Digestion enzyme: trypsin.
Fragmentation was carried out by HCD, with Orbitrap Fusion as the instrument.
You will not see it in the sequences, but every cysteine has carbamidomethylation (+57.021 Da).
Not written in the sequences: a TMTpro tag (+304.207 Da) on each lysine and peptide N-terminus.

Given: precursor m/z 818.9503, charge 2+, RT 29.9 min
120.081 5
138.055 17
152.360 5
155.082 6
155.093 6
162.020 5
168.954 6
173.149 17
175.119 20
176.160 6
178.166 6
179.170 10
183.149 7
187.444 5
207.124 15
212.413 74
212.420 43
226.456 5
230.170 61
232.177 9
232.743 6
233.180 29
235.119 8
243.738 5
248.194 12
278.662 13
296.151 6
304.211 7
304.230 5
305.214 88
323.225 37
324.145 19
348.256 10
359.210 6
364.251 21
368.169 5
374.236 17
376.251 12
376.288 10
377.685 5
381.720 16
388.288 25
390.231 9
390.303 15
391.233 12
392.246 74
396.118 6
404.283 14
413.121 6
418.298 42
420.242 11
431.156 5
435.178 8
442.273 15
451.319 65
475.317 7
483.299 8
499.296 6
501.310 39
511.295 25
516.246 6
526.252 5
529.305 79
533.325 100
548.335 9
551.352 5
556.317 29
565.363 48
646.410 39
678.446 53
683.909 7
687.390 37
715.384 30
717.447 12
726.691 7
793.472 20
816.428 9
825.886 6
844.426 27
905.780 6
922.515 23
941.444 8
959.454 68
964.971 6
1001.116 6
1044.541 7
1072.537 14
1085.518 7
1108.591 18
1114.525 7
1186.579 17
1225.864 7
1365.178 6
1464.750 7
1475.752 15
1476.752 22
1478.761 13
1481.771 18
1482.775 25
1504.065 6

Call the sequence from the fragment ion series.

The neutral mass is 1635.886 Da for the 2+ precursor at m/z 818.9503.

Take water plus a proton (19.018) as the start and read the y series from the C-terminus:
y1 451.319: +432.301 = K(+304.21)
y2 565.363: +114.044 = N
y3 678.446: +113.083 = L/I
y4 793.472: +115.026 = D
y5 922.515: +129.043 = E
y6 1108.591: +186.076 = W
From the last y ion up to MH+: 528.30 = a gap, perhaps H + S, after taking off the terminal +304.21

b series (read from the N-terminus; start 1.007, a proton):
b1 392.246: +391.239 = S with the terminal +304.21
b2 529.305: +137.059 = H
b3 715.384: +186.079 = W
b4 844.426: +129.042 = E
b5 959.454: +115.028 = D
b6 1072.537: +113.083 = L/I
b7 1186.579: +114.042 = N
From the last b ion up to MH+ less water: 432.30 = K(+304.21)

We match the spectrum to SHWEDLNK, calculated mass 1635.887 Da. The mass differences alone cannot distinguish L from I.

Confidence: near certain
Identified fragments: 305.214 intact tag, 364.251 a1, 392.246 b1, 431.156 int WED, 451.319 y1, 501.310 a2, 511.295 b2-H2O, 529.305 b2, 548.335 y2-NH3, 565.363 y2, 678.446 y3, 687.390 a3, 715.384 b3, 793.472 y4, 816.428 a4, 844.426 b4, 922.515 y5, 941.444 b5-H2O, 959.454 b5, 1044.541 a6, 1072.537 b6, 1108.591 y6, 1186.579 b7